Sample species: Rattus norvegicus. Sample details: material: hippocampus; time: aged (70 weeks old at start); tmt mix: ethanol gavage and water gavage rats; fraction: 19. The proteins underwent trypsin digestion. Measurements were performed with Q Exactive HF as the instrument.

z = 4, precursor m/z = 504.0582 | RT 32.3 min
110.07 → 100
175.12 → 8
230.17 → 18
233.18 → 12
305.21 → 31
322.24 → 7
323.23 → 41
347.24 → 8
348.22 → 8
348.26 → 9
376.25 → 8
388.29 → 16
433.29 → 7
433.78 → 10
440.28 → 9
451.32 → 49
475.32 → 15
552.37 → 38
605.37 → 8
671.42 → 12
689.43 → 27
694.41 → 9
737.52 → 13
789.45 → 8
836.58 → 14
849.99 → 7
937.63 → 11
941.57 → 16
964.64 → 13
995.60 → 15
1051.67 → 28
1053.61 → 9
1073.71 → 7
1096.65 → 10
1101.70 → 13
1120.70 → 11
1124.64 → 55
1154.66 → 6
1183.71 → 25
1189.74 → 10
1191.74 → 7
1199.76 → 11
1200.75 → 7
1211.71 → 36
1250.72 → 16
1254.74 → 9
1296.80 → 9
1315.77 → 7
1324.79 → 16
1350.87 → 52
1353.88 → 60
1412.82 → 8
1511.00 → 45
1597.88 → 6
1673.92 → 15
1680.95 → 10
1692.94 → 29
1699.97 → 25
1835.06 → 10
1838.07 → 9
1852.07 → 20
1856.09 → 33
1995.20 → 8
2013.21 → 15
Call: (tmtpro)-K(tmtpro)VTNC(cam)LHTK(tmtpro)
Match confidence: 0.99
Modifications: a TMTpro tag on the N-terminus, a TMTpro tag on K1, carbamidomethylation on C5 and a TMTpro tag on K9 | Theoretical neutral mass: 2012.2023 Da | Mass error: +0.7 ppm | Matched intensity: 36% | Cleavages seen: 8 of 8 | Observed mass: 2012.204 Da | Order taken from the database: none
Identified fragments:
  110.07 Imm-H
  305.21 tag ion
  451.32 y1+
  552.37 y2+
  671.42 y3-H2O+
  689.43 y3+
  737.52 b1+
  836.58 b2+
  937.63 b3+
  1051.67 b4+
  1183.71 a5+
  1211.71 b5+
  1296.80 a6+
  1324.79 b6+
  2013.21 p+